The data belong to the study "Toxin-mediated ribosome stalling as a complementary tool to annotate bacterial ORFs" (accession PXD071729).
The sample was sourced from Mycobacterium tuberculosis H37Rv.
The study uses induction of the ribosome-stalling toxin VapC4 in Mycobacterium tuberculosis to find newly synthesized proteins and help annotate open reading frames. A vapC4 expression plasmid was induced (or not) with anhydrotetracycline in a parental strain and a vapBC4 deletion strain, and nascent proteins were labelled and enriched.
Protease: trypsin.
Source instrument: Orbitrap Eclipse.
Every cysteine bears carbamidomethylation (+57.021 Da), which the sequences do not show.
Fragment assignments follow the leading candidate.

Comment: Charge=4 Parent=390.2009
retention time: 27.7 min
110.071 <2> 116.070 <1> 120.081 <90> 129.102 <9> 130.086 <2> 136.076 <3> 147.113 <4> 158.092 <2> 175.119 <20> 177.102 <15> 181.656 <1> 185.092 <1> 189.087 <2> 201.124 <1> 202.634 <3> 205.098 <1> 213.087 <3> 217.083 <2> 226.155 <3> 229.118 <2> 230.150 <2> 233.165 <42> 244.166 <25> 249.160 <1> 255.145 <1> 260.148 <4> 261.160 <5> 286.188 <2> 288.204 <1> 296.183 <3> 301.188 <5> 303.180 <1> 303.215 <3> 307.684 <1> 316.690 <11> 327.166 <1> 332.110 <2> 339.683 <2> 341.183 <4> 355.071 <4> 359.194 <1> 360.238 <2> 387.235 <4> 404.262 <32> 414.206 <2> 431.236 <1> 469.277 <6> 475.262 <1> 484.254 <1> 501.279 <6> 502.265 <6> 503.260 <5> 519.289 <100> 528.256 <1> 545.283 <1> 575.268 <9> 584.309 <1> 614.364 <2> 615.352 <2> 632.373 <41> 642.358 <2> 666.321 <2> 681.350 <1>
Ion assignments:
175.119	y1+
177.102	b3++
158.092	y1-NH3+
110.071	immonium H
414.206	y3-NH3+
528.256	y4-NH3+
431.236	y3+
303.180	y2+
545.283	y4+
Rank 1: KHSEIM[Oxidation]GTINQQR
Est. probability: 0.90
Molecular formula: C63H108N22O22S | Error: +1.0 ppm | Intensity explained: 9% | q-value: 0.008 | Protein's organism: Mycobacterium tuberculosis | Precursor neutral mass: 1556.774 Da